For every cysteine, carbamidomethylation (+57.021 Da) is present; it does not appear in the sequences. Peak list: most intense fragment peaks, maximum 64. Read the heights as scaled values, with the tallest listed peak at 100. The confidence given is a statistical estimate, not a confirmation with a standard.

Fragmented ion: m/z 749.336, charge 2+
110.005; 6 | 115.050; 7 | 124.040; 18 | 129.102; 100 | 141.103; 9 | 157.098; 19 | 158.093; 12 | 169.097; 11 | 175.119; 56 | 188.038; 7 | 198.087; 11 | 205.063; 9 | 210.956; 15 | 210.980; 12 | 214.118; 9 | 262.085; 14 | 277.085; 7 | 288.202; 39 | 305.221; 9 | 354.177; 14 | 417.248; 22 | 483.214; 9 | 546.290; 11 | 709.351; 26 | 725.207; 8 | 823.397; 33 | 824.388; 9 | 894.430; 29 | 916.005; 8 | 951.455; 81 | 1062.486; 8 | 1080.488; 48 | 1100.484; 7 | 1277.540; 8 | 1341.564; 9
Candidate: GVGGM(ox)EGANYEEIR, probability 99%
PTMs: oxidation on M5; Formula: C61H96N18O24S; Calculated mass: 1496.6566 Da; Share of listed intensity explained: 79%; Cleavages seen: 11 of 13; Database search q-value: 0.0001; From protein: Probable transcriptional regulatory protein H16_A0916 (H16_A0916, Q0KD59); Residues: 73-86; Observed mass: 1496.657 Da; Order taken from the database: G1-V2, G4-M5
Peak labels: {"129.102": "a2+", "951.455": "y8+", "175.119": "y1+", "1080.488": "y9+", "288.202": "y2+", "823.397": "y6+", "894.430": "y7+", "709.351": "y5+", "417.248": "y3+", "157.098": "b2+", "262.085": "int. GGM(ox)", "354.177": "b5-CH4SO+", "158.093": "y1-NH3+", "546.290": "y4+", "214.118": "b3+", "1341.564": "y12+", "205.063": "int. GM(ox)", "1062.486": "y9-H2O+", "277.085": "int. M(ox)E", "115.050": "int. GG"}

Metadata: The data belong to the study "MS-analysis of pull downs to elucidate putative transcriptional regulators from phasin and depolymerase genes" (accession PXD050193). Sample: Cupriavidus necator H16. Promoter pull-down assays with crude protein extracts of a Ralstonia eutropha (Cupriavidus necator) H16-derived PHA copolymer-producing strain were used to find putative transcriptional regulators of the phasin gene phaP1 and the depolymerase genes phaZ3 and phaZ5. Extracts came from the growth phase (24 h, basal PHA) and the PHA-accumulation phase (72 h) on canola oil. Recorded for this sample: strain: Re2058/pCB113 (derived from H16); material: promoter pull-down eluate from crude protein extract; medium: mineral salts medium with canola oil and urea; treatment: promoter DNA pull-down. Digestion: trypsin. Instrument of acquisition: Q Exactive HF. The software merged each recognised isotope cluster into one peak at charge 1.